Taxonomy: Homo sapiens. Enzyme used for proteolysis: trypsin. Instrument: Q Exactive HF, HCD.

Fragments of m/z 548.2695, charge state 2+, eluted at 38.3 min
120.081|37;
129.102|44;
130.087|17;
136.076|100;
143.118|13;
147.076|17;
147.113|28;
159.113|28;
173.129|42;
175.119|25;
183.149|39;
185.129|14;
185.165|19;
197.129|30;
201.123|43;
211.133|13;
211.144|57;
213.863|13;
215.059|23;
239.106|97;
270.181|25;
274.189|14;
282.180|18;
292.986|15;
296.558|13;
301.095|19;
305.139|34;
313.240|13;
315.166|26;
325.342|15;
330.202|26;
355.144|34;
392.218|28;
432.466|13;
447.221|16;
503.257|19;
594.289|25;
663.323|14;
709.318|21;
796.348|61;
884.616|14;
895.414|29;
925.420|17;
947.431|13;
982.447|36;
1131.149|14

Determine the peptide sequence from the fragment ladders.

The precursor at m/z 548.2695 with charge 2+ has a neutral mass of 1094.524 Da.

y series, read from the C-terminus, starting from water plus a proton (19.018):
y1 147.113: +128.095 = K
y? 447.221: +300.108 = perhaps H + Y, or N + W (order unknown)
y? 594.289: +147.068 = F
y? 709.318: +115.029 = D
y? 796.348: +87.030 = S
y? 895.414: +99.066 = V
y? 982.447: +87.033 = S
Mass difference, last y ion to MH+: 113.08 = L/I

Partial sequence: LSVSDF[300.108]K. L stands for leucine or isoleucine, which have the same mass.

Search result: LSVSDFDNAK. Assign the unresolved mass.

- DNA: calculated 300.107, observed 300.108
The whole peptide comes to 1094.524 Da, against 1094.524 measured.

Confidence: 0.99
Identified fragments: 796.348 = y7, 129.102 = y1-H2O, 201.123 = b2, 173.129 = a2, 120.081 = imm F, 982.447 = y9, 895.414 = y8, 147.113 = y1, 315.166 = y3-NH3, 594.289 = y5, 709.318 = y6, 282.180 = b3-H2O, 130.087 = y1-NH3, 447.221 = y4